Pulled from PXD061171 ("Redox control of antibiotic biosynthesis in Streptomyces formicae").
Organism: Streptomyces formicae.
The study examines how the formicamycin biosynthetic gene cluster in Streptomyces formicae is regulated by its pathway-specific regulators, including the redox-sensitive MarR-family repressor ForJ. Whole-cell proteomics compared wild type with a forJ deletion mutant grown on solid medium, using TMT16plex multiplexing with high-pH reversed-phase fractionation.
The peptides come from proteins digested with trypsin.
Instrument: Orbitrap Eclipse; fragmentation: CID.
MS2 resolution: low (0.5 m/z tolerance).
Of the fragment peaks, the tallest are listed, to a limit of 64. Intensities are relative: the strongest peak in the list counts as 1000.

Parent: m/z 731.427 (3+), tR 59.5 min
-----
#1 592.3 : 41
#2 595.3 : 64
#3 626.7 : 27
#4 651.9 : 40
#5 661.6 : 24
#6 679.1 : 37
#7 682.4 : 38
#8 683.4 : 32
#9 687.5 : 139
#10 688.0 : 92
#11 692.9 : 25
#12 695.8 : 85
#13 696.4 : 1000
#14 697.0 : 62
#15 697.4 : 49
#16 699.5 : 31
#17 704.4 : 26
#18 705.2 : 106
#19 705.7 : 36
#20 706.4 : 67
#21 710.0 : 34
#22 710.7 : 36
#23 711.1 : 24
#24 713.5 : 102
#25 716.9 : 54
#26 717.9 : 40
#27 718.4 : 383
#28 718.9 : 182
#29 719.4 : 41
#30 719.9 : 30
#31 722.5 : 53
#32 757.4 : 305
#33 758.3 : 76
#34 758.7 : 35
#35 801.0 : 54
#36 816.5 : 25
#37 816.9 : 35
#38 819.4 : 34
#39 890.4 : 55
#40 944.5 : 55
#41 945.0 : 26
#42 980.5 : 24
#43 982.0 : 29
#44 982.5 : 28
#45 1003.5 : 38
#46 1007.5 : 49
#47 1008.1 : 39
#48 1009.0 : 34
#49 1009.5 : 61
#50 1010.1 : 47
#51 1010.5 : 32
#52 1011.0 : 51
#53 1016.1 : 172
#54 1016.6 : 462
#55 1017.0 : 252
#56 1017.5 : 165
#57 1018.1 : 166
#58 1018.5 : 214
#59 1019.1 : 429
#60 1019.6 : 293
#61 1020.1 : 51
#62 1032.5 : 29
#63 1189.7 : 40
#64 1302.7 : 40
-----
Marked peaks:
757.4,y7
1189.7,y8
1302.7,y9
651.9,y9(2+)
687.5,y10(2+)
801.0,y12(2+)
592.3,b3
819.4,b5
890.4,b6
1003.5,b7
718.4,b8(2+)
758.3,y7 M+1
Putative peptide: [TMTpro]-SAENLALK[TMTpro]PVNGTNR - firm
Modifications: a TMTpro tag on the N-terminus and a TMTpro tag on K8; Theoretical neutral mass: 2191.2570 Da; Matched intensity: 19%; Bond coverage: 5 of 14; Source protein: Putative secreted protein (KY5_0172, A0A291Q0G6); Position in protein: 137-151; Species: Streptomyces formicae; Order not fixed by the main ion series: S1-E3, N4-L5, P9-R15